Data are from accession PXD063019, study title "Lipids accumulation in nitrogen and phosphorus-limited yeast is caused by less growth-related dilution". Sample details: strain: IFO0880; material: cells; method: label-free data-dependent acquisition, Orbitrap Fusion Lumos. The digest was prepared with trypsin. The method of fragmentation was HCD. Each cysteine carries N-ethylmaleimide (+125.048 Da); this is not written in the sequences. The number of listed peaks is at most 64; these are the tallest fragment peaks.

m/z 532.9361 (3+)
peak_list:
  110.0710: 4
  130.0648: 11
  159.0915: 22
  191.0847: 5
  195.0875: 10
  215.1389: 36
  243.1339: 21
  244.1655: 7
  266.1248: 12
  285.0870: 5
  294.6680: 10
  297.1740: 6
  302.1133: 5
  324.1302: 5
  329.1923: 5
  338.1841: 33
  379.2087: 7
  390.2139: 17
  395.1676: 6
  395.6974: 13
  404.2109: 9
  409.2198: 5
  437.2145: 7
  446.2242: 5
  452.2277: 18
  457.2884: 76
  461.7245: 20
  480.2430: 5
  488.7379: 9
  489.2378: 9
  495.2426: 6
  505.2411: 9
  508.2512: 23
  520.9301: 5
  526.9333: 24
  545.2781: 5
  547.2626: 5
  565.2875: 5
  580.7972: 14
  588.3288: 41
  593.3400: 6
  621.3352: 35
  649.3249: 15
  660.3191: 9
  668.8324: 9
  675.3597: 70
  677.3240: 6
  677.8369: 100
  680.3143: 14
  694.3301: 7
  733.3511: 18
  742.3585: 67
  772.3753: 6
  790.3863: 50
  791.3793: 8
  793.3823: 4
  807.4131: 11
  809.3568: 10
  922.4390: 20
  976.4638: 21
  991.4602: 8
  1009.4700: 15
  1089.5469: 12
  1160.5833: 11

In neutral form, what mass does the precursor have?
1595.786 Da. Working: subtract the proton mass 1.00728 from the m/z, then multiply by 3.

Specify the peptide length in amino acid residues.
Peptide length = 14 residues.

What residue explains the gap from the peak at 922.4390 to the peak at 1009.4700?
Between the peaks lies a gap of 87.0310, matching serine (S), for which the residue mass is 87.0320.

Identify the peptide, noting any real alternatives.
LEGHALWDSMGRPK
How sure: near certain, 99%

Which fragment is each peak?
677.8369: y12++
457.2884: y4
675.3597: y6
742.3585: y13++
790.3863: y7
588.3288: y5
215.1389: a2
621.3352: b6
338.1841: y6++
526.9333: precursor-H2O+++
508.2512: b5
159.0915: imm(W)
976.4638: y8
243.1339: b2
922.4390: b8
461.7245: b8++
452.2277: y12+++
733.3511: y13-H2O++
1009.4700: b9
649.3249: y11++
580.7972: y10++
395.6974: y7++
266.1248: int GHA
1089.5469: y9
807.4131: b7
1160.5833: y10
195.0875: int GH
294.6680: y5++
489.2378: y8++ 13C
488.7379: y8++
668.8324: y12-H2O++
505.2411: b9++
404.2109: b7++
991.4602: b9-H2O
244.1655: y2
379.2087: int GHAL
437.2145: b4
395.1676: int EGHA
495.2426: y13+++
593.3400: a6
677.3240: b12++
772.3753: y7-H2O
409.2198: a4
302.1133: int WD
324.1302: int EGH
545.2781: y9++
110.0710: imm(H)